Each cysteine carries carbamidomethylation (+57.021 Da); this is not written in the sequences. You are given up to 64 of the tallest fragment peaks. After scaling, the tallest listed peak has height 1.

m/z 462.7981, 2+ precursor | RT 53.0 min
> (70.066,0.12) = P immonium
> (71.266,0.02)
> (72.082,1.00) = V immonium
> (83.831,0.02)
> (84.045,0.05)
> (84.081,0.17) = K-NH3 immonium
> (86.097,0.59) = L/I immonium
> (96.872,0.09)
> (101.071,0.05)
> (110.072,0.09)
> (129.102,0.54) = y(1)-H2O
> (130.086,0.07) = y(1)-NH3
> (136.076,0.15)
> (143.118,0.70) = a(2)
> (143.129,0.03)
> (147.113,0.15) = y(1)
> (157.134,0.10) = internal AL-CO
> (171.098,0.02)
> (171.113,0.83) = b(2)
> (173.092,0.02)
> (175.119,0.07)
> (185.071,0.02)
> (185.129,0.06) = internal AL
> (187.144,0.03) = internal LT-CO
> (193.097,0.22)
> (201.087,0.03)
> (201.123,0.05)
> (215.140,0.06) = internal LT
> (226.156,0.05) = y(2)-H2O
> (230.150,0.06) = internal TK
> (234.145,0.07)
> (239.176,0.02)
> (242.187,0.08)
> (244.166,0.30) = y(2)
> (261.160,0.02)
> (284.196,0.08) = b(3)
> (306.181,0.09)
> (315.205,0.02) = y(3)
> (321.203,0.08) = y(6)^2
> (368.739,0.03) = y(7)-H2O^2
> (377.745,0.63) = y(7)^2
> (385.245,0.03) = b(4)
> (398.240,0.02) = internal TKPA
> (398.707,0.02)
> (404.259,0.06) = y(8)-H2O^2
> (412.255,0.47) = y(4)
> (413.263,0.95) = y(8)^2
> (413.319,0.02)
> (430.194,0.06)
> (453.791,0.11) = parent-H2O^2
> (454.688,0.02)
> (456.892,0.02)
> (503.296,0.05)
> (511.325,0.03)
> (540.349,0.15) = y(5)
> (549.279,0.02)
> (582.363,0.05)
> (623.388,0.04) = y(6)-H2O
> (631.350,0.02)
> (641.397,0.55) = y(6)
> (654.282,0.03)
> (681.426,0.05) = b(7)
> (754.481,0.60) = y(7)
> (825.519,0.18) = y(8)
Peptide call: VALTKPAPK - 99%
Calculated monoisotopic mass: 923.5804 Da
Precursor mass error: +1.3 ppm
Explained intensity: 85%
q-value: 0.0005
Observed mass: 923.582 Da

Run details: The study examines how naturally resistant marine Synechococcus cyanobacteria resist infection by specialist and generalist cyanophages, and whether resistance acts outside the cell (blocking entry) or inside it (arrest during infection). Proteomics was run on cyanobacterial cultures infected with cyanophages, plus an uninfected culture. The proteins were cleaved with trypsin. Setup: Q Exactive, HCD.